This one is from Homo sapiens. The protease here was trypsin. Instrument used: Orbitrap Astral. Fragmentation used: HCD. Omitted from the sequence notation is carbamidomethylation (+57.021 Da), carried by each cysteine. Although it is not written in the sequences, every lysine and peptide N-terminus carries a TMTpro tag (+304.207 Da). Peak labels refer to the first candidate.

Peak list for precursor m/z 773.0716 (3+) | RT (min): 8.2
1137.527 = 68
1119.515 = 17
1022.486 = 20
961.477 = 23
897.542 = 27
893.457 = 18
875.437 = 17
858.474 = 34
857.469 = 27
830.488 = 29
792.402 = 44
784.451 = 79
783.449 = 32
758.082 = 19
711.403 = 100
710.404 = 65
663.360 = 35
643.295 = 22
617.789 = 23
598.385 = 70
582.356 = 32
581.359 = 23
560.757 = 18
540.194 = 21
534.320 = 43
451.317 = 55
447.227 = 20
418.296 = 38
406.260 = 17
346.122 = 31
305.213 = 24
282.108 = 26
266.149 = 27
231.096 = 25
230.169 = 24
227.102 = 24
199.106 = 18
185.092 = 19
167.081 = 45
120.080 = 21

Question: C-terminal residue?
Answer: Lysine (K)

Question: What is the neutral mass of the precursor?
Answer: Evaluating 3 × (m/z − 1.00728) gives 2316.193 Da.

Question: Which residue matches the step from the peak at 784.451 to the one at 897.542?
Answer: Taking the difference yields 113.091, in agreement with leucine or isoleucine (L/I), residue mass 113.084.

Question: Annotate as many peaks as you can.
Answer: {"451.317": "y1 +K", "598.385": "y2 +F", "784.451": "y4 +GE", "897.542": "y5 +I", "406.260": "b1 +T", "534.320": "b2 +Q", "663.360": "b3 +E", "792.402": "b4 +E", "893.457": "b5 +T", "1022.486": "b6 +E", "1137.527": "b7 +D", "581.359": "y2-NH3", "710.404": "y3-NH3", "875.437": "b5-H2O", "1119.515": "b7-H2O", "167.081": "int PS-H2O", "185.092": "int PS", "231.096": "int ET", "346.122": "int TED", "120.080": "F immonium", "305.213": "tag ion"}

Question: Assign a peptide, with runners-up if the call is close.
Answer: TQEETEDPSVIGEFK
Confidence in the match: very high
Other contenders: nothing close